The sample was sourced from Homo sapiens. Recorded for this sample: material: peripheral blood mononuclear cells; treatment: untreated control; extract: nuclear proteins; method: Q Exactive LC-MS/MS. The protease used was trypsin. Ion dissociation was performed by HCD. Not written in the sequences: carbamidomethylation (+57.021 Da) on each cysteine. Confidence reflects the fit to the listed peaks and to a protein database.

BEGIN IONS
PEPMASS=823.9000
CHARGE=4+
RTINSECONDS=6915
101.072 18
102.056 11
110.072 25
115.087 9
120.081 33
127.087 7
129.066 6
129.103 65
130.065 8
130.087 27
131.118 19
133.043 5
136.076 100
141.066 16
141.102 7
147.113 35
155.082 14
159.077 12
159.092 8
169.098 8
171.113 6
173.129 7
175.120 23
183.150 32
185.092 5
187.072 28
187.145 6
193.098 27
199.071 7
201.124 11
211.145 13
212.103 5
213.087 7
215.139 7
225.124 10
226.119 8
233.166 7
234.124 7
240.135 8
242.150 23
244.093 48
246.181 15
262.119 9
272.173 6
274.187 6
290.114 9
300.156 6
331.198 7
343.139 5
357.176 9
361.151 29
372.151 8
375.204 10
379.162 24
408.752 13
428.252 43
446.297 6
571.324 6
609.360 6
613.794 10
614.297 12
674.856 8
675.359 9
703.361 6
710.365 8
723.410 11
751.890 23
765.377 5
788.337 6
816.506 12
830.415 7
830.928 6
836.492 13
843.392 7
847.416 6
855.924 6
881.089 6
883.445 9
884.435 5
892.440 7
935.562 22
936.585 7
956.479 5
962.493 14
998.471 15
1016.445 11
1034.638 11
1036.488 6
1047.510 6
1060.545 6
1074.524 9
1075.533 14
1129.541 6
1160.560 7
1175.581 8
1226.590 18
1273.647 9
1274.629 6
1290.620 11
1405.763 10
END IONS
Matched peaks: y1 +K 147.113; y2 +V 246.181; y7 816.506; y7++ 408.752; y10 +DED 1175.581; y11 +D 1290.620; y22+++ 892.440; y24+++ +PI 962.493; b2 +AD 187.072; b3 +G 244.093; y1-H2O 129.103; y1-NH3 130.087; y13-NH3++ 765.377; a2 159.077; int DLQ 357.176; Imm-Q 101.072; Imm-E 102.056; Imm-Y 136.076; Imm-W 159.092
Peptide matches:
1) ADGYPIWSRQDDIDLQKDDEDTREALVK selected as M+1	very likely
Formula: C141H219N39O52; Calculated mass: 3290.5691 Da; Intensity explained: 34%; Species: Homo sapiens